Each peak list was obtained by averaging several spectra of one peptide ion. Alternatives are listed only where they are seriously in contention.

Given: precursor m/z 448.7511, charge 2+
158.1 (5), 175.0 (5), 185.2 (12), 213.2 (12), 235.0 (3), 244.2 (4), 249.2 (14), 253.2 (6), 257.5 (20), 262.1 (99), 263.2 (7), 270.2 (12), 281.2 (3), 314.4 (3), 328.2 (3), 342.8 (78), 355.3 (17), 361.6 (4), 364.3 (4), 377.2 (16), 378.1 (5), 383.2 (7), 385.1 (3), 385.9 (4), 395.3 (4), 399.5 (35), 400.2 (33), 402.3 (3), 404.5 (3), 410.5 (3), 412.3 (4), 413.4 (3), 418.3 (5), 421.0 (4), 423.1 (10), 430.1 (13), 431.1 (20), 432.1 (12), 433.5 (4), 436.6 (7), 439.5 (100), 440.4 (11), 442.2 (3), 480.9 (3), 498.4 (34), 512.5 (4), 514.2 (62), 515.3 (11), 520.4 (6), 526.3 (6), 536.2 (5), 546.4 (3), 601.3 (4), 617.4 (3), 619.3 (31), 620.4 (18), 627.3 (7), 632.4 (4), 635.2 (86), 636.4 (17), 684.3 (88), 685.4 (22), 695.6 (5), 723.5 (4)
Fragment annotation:
y1-17 158.1
y1 175.0
a2 185.2
b2 213.2
y2-18 244.2
y4(2+) 257.5
y2 262.1
b3 270.2
y6(2+) 342.8
y3 377.2
y3 iso1 378.1
b4 383.2
y7(2+) 399.5
prec-18(2+) 439.5
y4 514.2
y4 iso1 515.3
b5 520.4
b6-18 617.4
y5 627.3
b6 635.2
y6 684.3
y6 iso1 685.4
Rank 1: VLGIHDSR
Match confidence: very high, 99%
Lower-ranked matches: none
Modified residues: none
Calculated mass: 895.4876 Da
Intensity explained: 67%
Cleavages seen: 7 of 7
Protein match: rRNA biogenesis protein rrp5 (rrp5, O74835)
Residues: 925-932
Species: Schizosaccharomyces pombe
Residues the ladder does not order: none

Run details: Organism of origin: Schizosaccharomyces pombe. For these spectra the fragmentation method was CID. Fragments were measured at unit resolution, so match them within 0.5 m/z.